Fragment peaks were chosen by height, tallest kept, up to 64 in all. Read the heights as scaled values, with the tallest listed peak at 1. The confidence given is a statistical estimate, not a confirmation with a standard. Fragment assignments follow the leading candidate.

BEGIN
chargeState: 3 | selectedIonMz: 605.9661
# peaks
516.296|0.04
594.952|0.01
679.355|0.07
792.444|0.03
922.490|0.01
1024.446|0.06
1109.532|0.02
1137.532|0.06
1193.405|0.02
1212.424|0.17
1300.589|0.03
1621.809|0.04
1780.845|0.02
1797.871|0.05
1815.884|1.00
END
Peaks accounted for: {"516.296": "y4", "679.355": "y5 +Y", "792.444": "y6 +L", "1621.809": "y12", "1024.446": "b8", "1137.532": "b9 +L", "1300.589": "b10 +Y", "1109.532": "a9", "1815.884": "parent"}
Suggested sequence: GHFDHSK(+86.04)ELYIMPR 35%; alternatively none of these 65%
Precursor neutral mass: 1814.876 Da

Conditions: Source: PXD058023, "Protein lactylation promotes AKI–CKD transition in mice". Sample: Mus musculus. The sample: material: kidney. The digestion used trypsin. The instrument was timsTOF Pro. Peaks come from MaxQuant's processed lists, in which most multiply charged fragments are given as 1+.